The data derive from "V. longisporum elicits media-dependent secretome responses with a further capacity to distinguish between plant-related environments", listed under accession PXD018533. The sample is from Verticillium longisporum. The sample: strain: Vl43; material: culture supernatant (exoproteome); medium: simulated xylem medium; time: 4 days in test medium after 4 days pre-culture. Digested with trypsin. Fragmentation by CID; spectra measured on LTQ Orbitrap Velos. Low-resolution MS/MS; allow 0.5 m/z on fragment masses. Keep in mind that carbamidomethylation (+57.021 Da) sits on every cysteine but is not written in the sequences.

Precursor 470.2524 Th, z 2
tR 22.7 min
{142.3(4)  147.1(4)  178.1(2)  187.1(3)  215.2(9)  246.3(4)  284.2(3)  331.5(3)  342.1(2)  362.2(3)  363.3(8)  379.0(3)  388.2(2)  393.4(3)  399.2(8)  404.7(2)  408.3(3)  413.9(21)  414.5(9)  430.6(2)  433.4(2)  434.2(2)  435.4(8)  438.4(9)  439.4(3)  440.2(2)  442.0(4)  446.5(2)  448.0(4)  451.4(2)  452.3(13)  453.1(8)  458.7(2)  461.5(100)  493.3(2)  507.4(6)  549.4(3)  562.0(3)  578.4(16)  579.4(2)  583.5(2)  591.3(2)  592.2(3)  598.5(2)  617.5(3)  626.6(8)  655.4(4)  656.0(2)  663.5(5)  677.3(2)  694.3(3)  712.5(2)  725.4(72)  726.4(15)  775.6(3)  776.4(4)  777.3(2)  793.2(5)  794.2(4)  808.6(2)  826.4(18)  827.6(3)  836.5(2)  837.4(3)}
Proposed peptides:
* ITM(ox)ANFVK - confident, 99%
Intensity explained: 63%; Neutral mass: 938.490 Da; Residues whose order the peaks leave open: none
Annotated peaks:
- 147.1: y1
- 187.1: a2
- 215.2: b2
- 246.3: y2
- 362.2: b3
- 393.4: y3
- 413.9: y7++
- 433.4: b4
- 461.5: prec-H2O++
- 507.4: y4
- 578.4: y5
- 579.4: y5 M+1
- 677.3: b6-NH3
- 694.3: b6
- 725.4: y6
- 726.4: y6 M+1
- 776.4: b7-NH3
- 777.3: b7-NH3 M+1
- 826.4: y7
- 827.6: y7 M+1